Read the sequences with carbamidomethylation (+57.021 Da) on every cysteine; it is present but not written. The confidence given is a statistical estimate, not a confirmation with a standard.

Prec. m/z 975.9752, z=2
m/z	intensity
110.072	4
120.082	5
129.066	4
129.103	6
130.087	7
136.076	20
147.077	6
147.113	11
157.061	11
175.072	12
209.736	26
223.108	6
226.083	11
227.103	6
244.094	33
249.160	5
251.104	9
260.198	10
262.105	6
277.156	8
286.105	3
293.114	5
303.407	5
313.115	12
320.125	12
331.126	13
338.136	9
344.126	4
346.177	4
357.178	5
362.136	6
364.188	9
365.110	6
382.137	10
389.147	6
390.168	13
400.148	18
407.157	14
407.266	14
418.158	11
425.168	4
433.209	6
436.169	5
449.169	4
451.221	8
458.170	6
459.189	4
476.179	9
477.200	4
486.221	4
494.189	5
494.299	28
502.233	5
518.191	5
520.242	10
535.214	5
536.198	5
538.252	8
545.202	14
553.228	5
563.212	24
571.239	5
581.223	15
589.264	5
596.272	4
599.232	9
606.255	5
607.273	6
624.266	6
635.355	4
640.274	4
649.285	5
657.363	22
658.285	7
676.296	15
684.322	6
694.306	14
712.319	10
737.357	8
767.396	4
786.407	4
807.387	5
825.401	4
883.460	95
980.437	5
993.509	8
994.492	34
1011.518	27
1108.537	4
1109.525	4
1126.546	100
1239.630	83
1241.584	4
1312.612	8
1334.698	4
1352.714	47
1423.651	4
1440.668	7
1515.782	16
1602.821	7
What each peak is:
- y9, 1126.546
- y7, 883.460
- y10, 1239.630
- y11, 1352.714
- y8-NH3, 994.492
- b3-H2O, 244.094
- y4, 494.299
- y8, 1011.518
- y5, 657.363
- immonium Y, 136.076
- y12, 1515.782
- b6-H2O, 581.223
- y3, 407.266
- b7-H2O, 694.306
- b4-H2O, 331.126
- internal PEY, 390.168
- internal SSY-H2O, 320.125
- b2, 175.072
- y1, 147.113
- b5-H2O, 418.158
- b2-H2O, 157.061
- y2, 260.198
- b7, 712.319
- b6, 599.232
- internal SSY, 338.136
- internal SY, 251.104
- internal SYL, 364.188
- y8-H2O, 993.509
- internal SSYL, 451.221
- internal PEYSFL, 737.357
- internal YL, 277.156
- y1-NH3, 130.087
- y13, 1602.821
- internal SY-CO, 223.108
- internal PE, 227.103
- a7, 684.322
- b3, 262.105
- y1-H2O, 129.103
- a2, 147.077
- internal PEYSF, 624.266
- a6, 571.239
- internal EY, 293.114
- b8-H2O, 807.387
- immonium F, 120.082
- internal YL-CO, 249.160
- b5, 436.169
- internal IDQ, 357.178
- internal PEYS, 477.200
- internal SSSY, 425.168
- b8, 825.401
- internal SYL-H2O, 346.177
- y9-H2O, 1108.537
- y9-NH3, 1109.525
- y11-H2O, 1334.698
- y6, 786.407
Assignment: SSSSSYLIDQPEYSFLK
Conf.: 99%
Precursor mass error: +5.1 ppm | Matched intensity: 71% | From protein: aldehyde dehydrogenase (NAD(+)) (Aldh7A1, Q8SXQ1) | Location: 25-41 | Organism: Drosophila melanogaster | Cleavage: one end was not made by the enzyme | Order not shown by the fragments: none

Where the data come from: Origin (species): Drosophila melanogaster. The protease here was trypsin. Precursors were fragmented using HCD.